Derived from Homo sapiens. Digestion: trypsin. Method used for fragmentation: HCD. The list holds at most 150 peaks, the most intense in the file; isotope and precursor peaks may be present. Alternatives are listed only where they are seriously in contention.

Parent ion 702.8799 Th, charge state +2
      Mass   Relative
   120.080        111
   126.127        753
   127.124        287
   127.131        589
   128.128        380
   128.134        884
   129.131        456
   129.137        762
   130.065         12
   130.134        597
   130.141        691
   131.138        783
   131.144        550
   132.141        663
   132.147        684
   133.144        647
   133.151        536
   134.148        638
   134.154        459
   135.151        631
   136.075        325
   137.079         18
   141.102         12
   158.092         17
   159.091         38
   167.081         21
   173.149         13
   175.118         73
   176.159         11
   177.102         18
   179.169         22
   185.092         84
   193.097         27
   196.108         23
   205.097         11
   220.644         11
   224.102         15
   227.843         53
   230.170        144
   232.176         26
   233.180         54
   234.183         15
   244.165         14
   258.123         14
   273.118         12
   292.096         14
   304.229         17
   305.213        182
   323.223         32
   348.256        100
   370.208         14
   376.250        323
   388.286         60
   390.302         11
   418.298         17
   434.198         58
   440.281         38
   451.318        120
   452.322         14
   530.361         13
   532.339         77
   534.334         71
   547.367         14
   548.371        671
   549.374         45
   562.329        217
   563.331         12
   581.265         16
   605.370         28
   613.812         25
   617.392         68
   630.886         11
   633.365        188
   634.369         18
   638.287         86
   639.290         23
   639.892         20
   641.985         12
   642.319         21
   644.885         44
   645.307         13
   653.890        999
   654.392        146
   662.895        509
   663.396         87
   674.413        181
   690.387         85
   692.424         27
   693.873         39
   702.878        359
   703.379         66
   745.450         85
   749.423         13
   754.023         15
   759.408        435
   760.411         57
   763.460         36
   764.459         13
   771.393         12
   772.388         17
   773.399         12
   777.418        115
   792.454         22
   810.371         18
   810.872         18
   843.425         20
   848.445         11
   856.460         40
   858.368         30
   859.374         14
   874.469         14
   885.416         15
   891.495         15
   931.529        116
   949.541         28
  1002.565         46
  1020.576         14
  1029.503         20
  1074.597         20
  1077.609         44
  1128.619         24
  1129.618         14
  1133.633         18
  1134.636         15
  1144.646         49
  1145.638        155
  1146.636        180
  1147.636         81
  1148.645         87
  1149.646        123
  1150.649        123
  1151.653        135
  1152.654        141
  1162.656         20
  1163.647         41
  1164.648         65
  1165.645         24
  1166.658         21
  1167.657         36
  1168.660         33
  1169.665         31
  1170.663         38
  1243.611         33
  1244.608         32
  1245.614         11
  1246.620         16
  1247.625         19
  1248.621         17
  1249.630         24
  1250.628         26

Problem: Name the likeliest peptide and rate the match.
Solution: (tmtpro)-AWAGS(ph)PK(tmtpro) (prob. 0.99)

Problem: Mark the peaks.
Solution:
tag reporter 126.127
tag reporter 127.124
tag reporter 127.131
tag reporter 128.128
tag reporter 128.134
tag reporter 129.131
tag reporter 129.137
tag reporter 130.134
tag reporter 130.141
tag reporter 131.138
tag reporter 131.144
tag reporter 132.141
tag reporter 132.147
tag reporter 133.144
tag reporter 133.151
tag reporter 134.148
tag reporter 134.154
tag reporter 135.151
imm W 159.091
int(WA) 258.123
tag ion 305.213
a1 348.256
b1 376.250
y1 451.318
y1 isotope 452.322
y2-H2O 530.361
a2 534.334
y2 548.371
y2 isotope 549.374
b2 562.329
b2 isotope 563.331
a3 605.370
y3-H3PO4 617.392
b3 633.365
b3 isotope 634.369
p-H3PO4 2+ 653.890
p-H3PO4 2+ isotope 654.392
y4-H3PO4 674.413
b4 690.387
p-H2O 2+ 693.873
p 2+ 702.878
p 2+ isotope 703.379
y5-H3PO4 745.450
b5-H3PO4 759.408
b5-H3PO4 isotope 760.411
y4 772.388
y5 843.425
b6-H3PO4 856.460
y6-H3PO4 931.529
y6 1029.503

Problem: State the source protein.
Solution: D-3-phosphoglycerate dehydrogenase (PHGDH, O43175), residues 345 to 351.

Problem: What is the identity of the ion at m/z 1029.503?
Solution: The annotation at m/z 1029.503 is y6, which stands for the last 6 residues (WAGSPK), charge 1+.